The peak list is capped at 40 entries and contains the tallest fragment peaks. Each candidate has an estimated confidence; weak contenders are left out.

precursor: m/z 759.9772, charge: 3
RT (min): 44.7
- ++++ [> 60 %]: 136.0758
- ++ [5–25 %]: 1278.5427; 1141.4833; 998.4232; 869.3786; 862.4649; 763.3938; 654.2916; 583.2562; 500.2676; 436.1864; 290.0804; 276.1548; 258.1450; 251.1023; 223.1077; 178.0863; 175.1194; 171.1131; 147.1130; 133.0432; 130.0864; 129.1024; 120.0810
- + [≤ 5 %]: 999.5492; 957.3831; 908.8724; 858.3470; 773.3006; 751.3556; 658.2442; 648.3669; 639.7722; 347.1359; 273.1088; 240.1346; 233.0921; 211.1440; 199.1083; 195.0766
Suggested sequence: YSNPTNC(cam)YHE(me)ESQAFC(cam)EK
Confidence in the match: 85%
Monoisotopic mass: 2276.9103 Da
Error: -0.2 ppm
Explained intensity: 83%
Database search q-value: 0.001
Neutral mass: 2276.910 Da
Residues whose order the peaks leave open: Y1-S2, N6-Y8, S12-Q13
Ions assigned: 147.1130 -> y1; 276.1548 -> y2; 436.1864 -> y3; 583.2562 -> y4; 654.2916 -> y5; 869.3786 -> y7; 998.4232 -> y8; 1141.4833 -> y9; 1278.5427 -> y10; 639.7722 -> y10 2+; 858.3470 -> y13 2+; 908.8724 -> y14 2+; 957.3831 -> y15 2+; 251.1023 -> b2; 129.1024 -> y1-H2O; 130.0864 -> y1-NH3; 258.1450 -> y2-H2O; 233.0921 -> b2-H2O; 347.1359 -> b3-H2O; 223.1077 -> a2; 171.1131 -> int(PT-CO); 199.1083 -> int(PT); 273.1088 -> int(E(me)E); 290.0804 -> int(C(cam)E); 773.3006 -> int(PTNC(cam)YH); 120.0810 -> immonium F; 133.0432 -> immonium C(cam); 136.0758 -> immonium Y

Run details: Proteins were subjected to digestion with trypsin. Mass spectrometer: Q Exactive. Fragmentation method: HCD.